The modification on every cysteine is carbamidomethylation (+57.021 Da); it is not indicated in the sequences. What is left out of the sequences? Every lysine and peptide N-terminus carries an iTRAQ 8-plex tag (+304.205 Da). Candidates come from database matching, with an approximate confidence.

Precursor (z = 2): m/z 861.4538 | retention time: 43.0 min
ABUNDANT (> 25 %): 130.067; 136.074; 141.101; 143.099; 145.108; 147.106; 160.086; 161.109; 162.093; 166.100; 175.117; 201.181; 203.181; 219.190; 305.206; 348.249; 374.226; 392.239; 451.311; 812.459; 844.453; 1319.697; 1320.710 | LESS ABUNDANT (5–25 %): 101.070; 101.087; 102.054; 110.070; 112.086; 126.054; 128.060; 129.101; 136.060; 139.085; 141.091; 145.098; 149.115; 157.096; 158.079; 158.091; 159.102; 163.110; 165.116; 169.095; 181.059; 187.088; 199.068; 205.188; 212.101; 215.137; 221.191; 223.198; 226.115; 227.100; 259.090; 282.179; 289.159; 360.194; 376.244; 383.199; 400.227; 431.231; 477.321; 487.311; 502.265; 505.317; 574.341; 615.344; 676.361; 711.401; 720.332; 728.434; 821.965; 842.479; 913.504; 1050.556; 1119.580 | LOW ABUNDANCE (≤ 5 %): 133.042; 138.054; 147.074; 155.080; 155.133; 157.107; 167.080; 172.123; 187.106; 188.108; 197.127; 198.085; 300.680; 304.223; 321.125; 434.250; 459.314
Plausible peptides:
1. SIS[+79.9663]HANLLAAANR [confident, 99%]
Mods: phosphorylation on S3 | Precursor error: +0.1 ppm | Share of listed intensity explained: 23% | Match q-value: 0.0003 | Precursor neutral mass: 1720.893 Da
Annotation:
| m/z | ion |
|---|---|
| 175.117 | y1 |
| 392.239 | b1 |
| 812.459 | p-98^2 |
| 305.206 | whole tag |
| 110.070 | Imm-H |
| 1119.580 | y11-98 |
| 913.504 | y9 |
| 112.086 | Imm-R-17 |
| 574.341 | b3-98 |
| 158.091 | y1-17 |
| 289.159 | y2 |
| 360.194 | y3 |
| 487.311 | b2-18 |
| 431.231 | y4 |
| 1050.556 | y10 |
| 842.479 | y8 |
| 502.265 | y5 |
| 728.434 | y7 |
| 477.321 | a2 |
| 615.344 | y6 |
| 505.317 | b2 |
| 711.401 | b4-98 |
| 157.107 | y1-18 |

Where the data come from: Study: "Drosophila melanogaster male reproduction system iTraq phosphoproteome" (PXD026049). Source organism: Drosophila melanogaster. The sample: material: male reproductive system (testis, accessory gland, ejaculatory duct, ejaculatory bulb); extract: TiO2 phosphopeptide enrichment; mixed conditions: Wolbachia wMel-infected and uninfected males, 3 replicates each. The enzyme used for digestion was trypsin. The measurements used Q Exactive HF as the mass spectrometer and HCD for fragmentation.